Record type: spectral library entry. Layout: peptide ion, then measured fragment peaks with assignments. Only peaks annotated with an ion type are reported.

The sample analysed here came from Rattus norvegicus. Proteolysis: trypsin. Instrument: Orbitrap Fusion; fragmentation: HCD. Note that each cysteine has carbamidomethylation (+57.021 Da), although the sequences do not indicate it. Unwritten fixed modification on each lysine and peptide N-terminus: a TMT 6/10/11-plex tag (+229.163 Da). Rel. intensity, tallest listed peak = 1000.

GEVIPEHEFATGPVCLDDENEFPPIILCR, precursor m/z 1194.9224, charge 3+
<pre>
• 175.119 [61] [y1]
• 230.171 [181] [intact tag]
• 267.109 [83] [internal-EH]
• 308.198 [63] [internal-PPI]
• 318.124 [67] [y2-17]
• 335.151 [82] [y2]
• 364.163 [57] [internal-PEH]
• 416.236 [225] [b2]
• 421.283 [109] [internal-PPII]
• 448.234 [90] [y3]
• 487.310 [91] [a3]
• 493.205 [83] [internal-PEHE]
• 496.276 [335] [b7(2+)]
• 515.304 [510] [b3]
• 534.366 [60] [internal-PPIIL]
• 560.797 [686] [b8(2+)]
• 585.272 [65] [internal-PVCLD]
• 600.393 [117] [a4]
• 628.389 [1000] [b4]
• 634.332 [268] [b9(2+)]
• 669.850 [169] [b10(2+)]
• 711.371 [127] [b11-18(2+)]
• 739.883 [57] [b12-18(2+)]
• 740.380 [72] [b12-18(2+) M+1]
• 748.883 [65] [b12(2+)]
• 771.455 [139] [y6]
• 826.486 [88] [a6]
• 851.483 [143] [y7-17]
• 854.485 [418] [b6]
• 868.510 [648] [y7]
• 991.547 [81] [b7]
• 1015.579 [150] [y8]
• 1120.581 [68] [b8]
• 1144.626 [97] [y9]
• 1249.653 [75] [b9-18]
• 1258.658 [84] [y10]
• 1267.651 [64] [b9]
• 1338.694 [78] [b10]
• 1387.715 [69] [y11]
• 1502.739 [67] [y12]
</pre>
How sure: very strong

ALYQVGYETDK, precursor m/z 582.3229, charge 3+
<pre>
• 136.075 [860] [imm Y]
• 230.170 [900] [intact tag]
• 273.212 [86] [a1]
• 301.207 [364] [b1]
• 376.276 [792] [y1]
• 386.297 [101] [a2]
• 414.292 [792] [b2]
• 491.303 [365] [y2]
• 549.361 [133] [a3]
• 577.355 [817] [b3]
• 592.351 [563] [y3]
• 677.419 [208] [a4]
• 703.382 [178] [y4-18]
• 705.414 [1000] [b4]
• 721.394 [272] [y4]
• 776.488 [55] [a5]
• 804.482 [170] [b5]
• 861.504 [390] [b6]
• 884.457 [91] [y5]
• 923.468 [48] [y6-18]
• 941.478 [168] [y6]
</pre>
How sure: very strong

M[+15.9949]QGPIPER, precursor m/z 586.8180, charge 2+
<pre>
• 158.092 [16] [y1-17]
• 175.119 [139] [y1]
• 230.170 [114] [intact tag]
• 287.135 [12] [y2-17]
• 377.206 [11] [b1]
• 384.188 [128] [y3-17]
• 401.214 [52] [y3]
• 441.266 [38] [b2-64]
• 498.288 [85] [b3-64]
• 554.820 [1000] [p-64(2+)]
• 562.286 [18] [b3]
• 595.341 [27] [b4-64]
• 611.351 [26] [y5]
• 668.373 [52] [y6]
• 708.425 [128] [b5-64]
• 744.428 [14] [a5]
• 772.423 [17] [b5]
• 779.403 [24] [y7-17]
• 796.431 [55] [y7]
• 934.519 [40] [b7-64]
</pre>
How sure: very strong

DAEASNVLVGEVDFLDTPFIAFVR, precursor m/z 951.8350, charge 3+
<pre>
• 120.081 [126] [imm F]
• 141.066 [25] [internal-AS-18]
• 159.076 [32] [internal-AS]
• 175.119 [138] [y1]
• 185.165 [48] [internal-VL-28]
• 187.071 [63] [internal-GE]
• 202.082 [33] [internal-SN]
• 213.160 [30] [internal-VL]
• 217.134 [85] [internal-PF-28]
• 230.170 [29] [intact tag]
• 235.108 [62] [internal-DF-28]
• 245.129 [109] [internal-PF]
• 257.161 [36] [y2-17]
• 263.103 [34] [internal-DF]
• 274.188 [48] [y2]
• 286.140 [79] [internal-VGE]
• 345.198 [49] [b1]
• 346.177 [34] [internal-TPF]
• 358.213 [70] [internal-PFI]
• 376.187 [33] [internal-DFL]
• 401.167 [34] [internal-GEVD]
• 404.230 [28] [y3-17]
• 416.236 [62] [b2]
• 421.256 [62] [y3]
• 429.250 [63] [internal-PFIA]
• 492.294 [93] [y4]
• 517.283 [31] [a3]
• 545.278 [275] [b3]
• 576.319 [27] [internal-PFIAF]
• 605.378 [34] [y5]
• 616.315 [216] [b4]
• 685.337 [125] [b5-18]
• 703.348 [192] [b5]
• 789.396 [91] [a6]
• 799.380 [118] [b6-18]
• 817.390 [1000] [b6]
• 849.499 [220] [y7]
• 888.464 [108] [a7]
• 916.458 [596] [b7]
• 932.536 [22] [y8-18]
• 1001.548 [23] [a8]
• 1029.543 [296] [b8]
• 1047.562 [37] [y9-18]
• 1065.574 [202] [y9]
• 1128.611 [66] [b9]
• 1178.658 [99] [y10]
• 1325.726 [83] [y11]
• 1440.752 [70] [y12]
</pre>
How sure: very strong

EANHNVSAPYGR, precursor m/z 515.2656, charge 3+
<pre>
• 141.102 [22] [internal-AP-28]
• 158.092 [45] [y1-17]
• 169.097 [21] [internal-AP]
• 175.119 [94] [y1]
• 215.114 [25] [y2-17]
• 230.170 [53] [intact tag]
• 232.140 [40] [y2]
• 233.128 [143] [internal-PY-28]
• 246.632 [36] [y4(2+)]
• 252.109 [40] [internal-NH]
• 261.123 [77] [internal-PY]
• 318.145 [46] [internal-PYG]
• 331.218 [37] [a1]
• 332.175 [36] [b4-18(2+)]
• 332.667 [121] [b4-17(2+)]
• 341.180 [373] [b4(2+)]
• 359.213 [118] [b1]
• 378.178 [58] [y3-17]
• 389.196 [30] [b5-18(2+)]
• 389.688 [178] [b5-17(2+)]
• 395.204 [48] [y3]
• 398.201 [358] [b5(2+)]
• 402.256 [51] [a2]
• 430.250 [196] [b2]
• 432.224 [64] [y8(2+)]
• 447.736 [38] [b6(2+)]
• 465.220 [40] [internal-NHNV]
• 475.230 [208] [y4-17]
• 482.246 [38] [b7-18(2+)]
• 482.739 [22] [b7-17(2+)]
• 492.257 [310] [y4]
• 544.293 [1000] [b3]
• 546.268 [23] [y5-17]
• 563.294 [173] [y5]
• 632.315 [21] [y6-18]
• 650.326 [521] [y6]
• 653.358 [74] [a4]
• 664.326 [59] [b4-17]
• 681.352 [118] [b4]
• 749.394 [219] [y7]
• 846.410 [50] [y8-17]
• 863.437 [133] [y8]
</pre>
How sure: very strong